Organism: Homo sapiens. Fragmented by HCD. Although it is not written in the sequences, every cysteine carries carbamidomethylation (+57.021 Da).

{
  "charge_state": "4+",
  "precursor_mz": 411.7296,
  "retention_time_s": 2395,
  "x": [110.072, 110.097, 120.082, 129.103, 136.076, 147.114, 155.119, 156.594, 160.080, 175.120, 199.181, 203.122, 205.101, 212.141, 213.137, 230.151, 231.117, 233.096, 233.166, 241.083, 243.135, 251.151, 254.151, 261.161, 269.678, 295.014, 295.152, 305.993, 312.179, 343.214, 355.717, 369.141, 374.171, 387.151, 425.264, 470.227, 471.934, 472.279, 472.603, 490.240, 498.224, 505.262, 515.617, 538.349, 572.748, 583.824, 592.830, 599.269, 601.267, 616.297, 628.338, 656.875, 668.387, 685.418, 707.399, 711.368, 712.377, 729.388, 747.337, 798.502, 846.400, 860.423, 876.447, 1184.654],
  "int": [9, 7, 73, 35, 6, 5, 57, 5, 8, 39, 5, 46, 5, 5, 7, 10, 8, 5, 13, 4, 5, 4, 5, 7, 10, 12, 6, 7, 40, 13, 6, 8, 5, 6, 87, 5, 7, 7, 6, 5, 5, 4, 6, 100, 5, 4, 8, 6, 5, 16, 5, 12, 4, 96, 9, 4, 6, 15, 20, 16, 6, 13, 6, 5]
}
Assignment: VMTKEEQIFLLHR (prob. 99%)
Molecular formula: C74H122N20O20S
Cleavages seen: 11 of 12
Protein: Parathyroid hormone/parathyroid hormone-related peptide receptor (PTH1R, Q03431)
Organism: Homo sapiens
Identified fragments: 175.12 = y1 | 312.18 = y2 | 156.59 = y2++ | 425.26 = y3 | 213.14 = y3++ | 538.35 = y4 | 269.68 = y4++ | 685.42 = y5 | 343.21 = y5++ | 798.50 = y6 | 1184.65 = y9 | 592.83 = y9++ | 656.88 = y10++ | 707.40 = y11++ | 471.93 = y11+++ | 515.62 = y12+++ | 231.12 = b2 | 295.15 = b5++ | 846.40 = b7 | 668.39 = y5-NH3 | 583.82 = y9-H2O++ | 203.12 = a2 | 205.10 = int(MT-CO) | 212.14 = int(TK-H2O) | 230.15 = int(TK) | 233.10 = int(MT) | 233.17 = int(IF-CO) | 251.15 = int(LH) | 261.16 = int(IF) | 369.14 = int(EEQ-H2O) | 387.15 = int(EEQ) | 110.07 = imm. H | 120.08 = imm. F